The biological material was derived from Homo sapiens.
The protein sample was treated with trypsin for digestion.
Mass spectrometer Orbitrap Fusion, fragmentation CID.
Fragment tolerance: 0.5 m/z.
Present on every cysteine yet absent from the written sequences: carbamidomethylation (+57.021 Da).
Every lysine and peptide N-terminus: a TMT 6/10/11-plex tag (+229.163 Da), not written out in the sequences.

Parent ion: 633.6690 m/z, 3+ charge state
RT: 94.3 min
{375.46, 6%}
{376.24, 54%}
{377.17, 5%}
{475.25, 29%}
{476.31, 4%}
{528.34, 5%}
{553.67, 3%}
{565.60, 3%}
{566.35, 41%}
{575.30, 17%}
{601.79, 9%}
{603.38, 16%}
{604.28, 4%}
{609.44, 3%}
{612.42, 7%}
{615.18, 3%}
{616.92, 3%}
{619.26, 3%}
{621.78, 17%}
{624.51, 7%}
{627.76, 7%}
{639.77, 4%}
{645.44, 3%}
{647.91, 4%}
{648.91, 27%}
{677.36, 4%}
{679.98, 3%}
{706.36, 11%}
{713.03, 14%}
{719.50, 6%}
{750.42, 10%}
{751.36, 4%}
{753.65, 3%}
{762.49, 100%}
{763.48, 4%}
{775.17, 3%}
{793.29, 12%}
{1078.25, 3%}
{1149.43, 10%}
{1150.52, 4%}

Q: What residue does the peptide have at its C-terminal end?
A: That is lysine (K).

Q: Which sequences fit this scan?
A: DETMSPSTAFQVK, near certain, 99%

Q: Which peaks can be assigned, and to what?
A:
ion	m/z
b12++	762.49
y1	376.24
b9-H2O++	566.35
y2	475.25
b10++	648.91
b3 or b9++	575.30
y3	603.38
b11++	713.03
b5	793.29
b4	706.36
y4	750.42
b9	1149.43
y1 iso1	377.17
b9 iso1	1150.52
b10-H2O++	639.77
y2 iso1	476.31
y3 iso1	604.28
y4 iso1	751.36

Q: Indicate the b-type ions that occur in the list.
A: b4, b5, b9, b10, b11 and b12.

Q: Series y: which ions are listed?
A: y1, y2, y3 and y4.

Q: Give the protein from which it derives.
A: Contactin-1 (CNTN1, Q12860), residues 771 to 783.

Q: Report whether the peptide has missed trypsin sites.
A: Count: 0.